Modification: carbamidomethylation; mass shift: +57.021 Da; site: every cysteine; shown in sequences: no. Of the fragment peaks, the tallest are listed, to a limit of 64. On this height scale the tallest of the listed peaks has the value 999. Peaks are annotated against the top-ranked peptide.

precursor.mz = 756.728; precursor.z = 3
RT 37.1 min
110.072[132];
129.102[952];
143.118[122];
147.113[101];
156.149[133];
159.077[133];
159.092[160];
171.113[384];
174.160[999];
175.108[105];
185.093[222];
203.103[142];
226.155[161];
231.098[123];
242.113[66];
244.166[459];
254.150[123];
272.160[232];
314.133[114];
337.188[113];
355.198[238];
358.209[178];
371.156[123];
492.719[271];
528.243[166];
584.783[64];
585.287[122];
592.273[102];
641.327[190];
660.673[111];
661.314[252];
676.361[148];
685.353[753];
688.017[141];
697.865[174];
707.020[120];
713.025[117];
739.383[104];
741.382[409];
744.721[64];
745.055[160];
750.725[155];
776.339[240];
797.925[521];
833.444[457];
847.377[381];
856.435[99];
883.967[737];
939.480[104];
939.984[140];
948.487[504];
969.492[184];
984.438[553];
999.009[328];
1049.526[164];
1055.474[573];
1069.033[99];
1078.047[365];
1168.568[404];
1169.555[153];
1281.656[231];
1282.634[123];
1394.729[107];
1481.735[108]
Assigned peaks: y1 (147.113); y2 (244.166); y3 (358.209); y6 (661.314); y7 (776.339); y8 (847.377); y9 (984.438); y9++ (492.719); y10 (1055.474); y10++ (528.243); y11 (1168.568); y11++ (584.783); y12 (1281.656); y12++ (641.327); y13 (1394.729); y13++ (697.865); y14++ (741.382); y15++ (797.925); y16++ (833.444); y17++ (883.967); y18++ (948.487); y19++ (999.009); y20++ (1049.526); y21++ (1078.047); b2 (171.113); b3 (272.160); y1-H2O (129.102); y2-H2O (226.155); y18-H2O++ (939.480); y18-NH3++ (939.984); y21-H2O++ (1069.033); b3-H2O (254.150); b4-H2O (355.198); b6-H2O (585.287); b9-H2O (856.435); a2 (143.118); precursor-H2O+++ (750.725); int GT (159.077); int TT-CO (175.108); int TT-H2O (185.093); int TT (203.103); int TE (231.098); immonium H (110.072)
Potential peptides:
1. IGTTETALSLLLAHADSSENPK, 99%
PTMs: none
Share of listed intensity explained: 74%
Bond coverage: 19 of 21
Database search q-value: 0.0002
From protein: Uncharacterized protein (TGRH88_074240, A0A7J6K3S5)
Position in protein: 699-720
Neutral mass: 2267.162 Da
Order not shown by the fragments: S17-E19

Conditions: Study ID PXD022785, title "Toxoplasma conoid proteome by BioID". Sampled organism(s): Toxoplasma gondii RH. Sample details: strain: RH Δku80 TATi; material: tachyzoites; treatment: biotin; dose: 150 µM; time: 24 h; medium: ED1 medium in human foreskin fibroblasts; extract: streptavidin pulldown. The proteins had been digested by trypsin. Data were collected on Q Exactive.